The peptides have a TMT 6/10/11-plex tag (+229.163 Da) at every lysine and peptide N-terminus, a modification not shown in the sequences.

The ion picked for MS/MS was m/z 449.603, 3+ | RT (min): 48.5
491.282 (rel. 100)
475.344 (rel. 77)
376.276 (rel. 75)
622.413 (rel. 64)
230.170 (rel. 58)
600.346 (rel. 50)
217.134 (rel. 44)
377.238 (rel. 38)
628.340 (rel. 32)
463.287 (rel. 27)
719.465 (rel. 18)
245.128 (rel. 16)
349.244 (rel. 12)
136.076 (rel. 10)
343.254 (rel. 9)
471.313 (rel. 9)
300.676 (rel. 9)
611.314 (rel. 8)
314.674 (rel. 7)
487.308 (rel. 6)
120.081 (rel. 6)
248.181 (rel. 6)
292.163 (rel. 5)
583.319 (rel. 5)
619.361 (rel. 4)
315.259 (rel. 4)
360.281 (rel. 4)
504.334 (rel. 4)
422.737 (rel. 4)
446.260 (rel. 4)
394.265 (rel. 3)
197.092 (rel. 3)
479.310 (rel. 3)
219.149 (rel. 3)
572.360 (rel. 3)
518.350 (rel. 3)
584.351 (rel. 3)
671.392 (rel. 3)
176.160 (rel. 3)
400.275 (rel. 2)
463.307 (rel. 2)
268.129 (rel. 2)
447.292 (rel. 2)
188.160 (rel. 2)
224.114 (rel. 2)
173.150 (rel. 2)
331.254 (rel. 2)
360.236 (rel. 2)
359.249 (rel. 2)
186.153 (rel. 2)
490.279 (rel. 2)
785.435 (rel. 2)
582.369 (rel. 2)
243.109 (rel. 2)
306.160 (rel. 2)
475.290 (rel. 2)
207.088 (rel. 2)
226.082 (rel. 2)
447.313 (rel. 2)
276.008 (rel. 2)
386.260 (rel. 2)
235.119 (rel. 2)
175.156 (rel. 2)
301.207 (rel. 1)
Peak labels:
y1+ +K 376.276
y2+ +V 475.344
y3+ +F 622.413
y4+ +P 719.465
y4++ 360.236
b1+ +F 377.238
b2+ +N 491.282
b3+ +H 628.340
b3++ 314.674
y1-NH3+ 359.249
b3-NH3+ 611.314
b3-NH3++ 306.160
a1+ 349.244
a2+ 463.287
a3+ 600.346
internal PF-CO 217.134
internal HP 235.119
internal PF 245.128
Imm-F 120.081
cleaved tag 230.170
Peptide call: FNHPFVK - secure
Modified residues: only the fixed ones; Chemical formula: C60[13C]8H101N13[15N]2O13; Bond coverage: 6 of 6; Measured neutral mass: 1345.787 Da; Stretches of unproven order: none

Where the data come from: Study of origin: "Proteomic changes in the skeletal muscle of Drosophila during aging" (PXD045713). Biological source: Drosophila melanogaster. Sample conditions: run type: fraction series; strain: w1118; material: thorax (skeletal muscle), male; mixed conditions: age 1 week and 8 weeks; fraction: 13. The proteins underwent trypsin digestion. Recorded with HCD fragmentation (instrument: Orbitrap Fusion).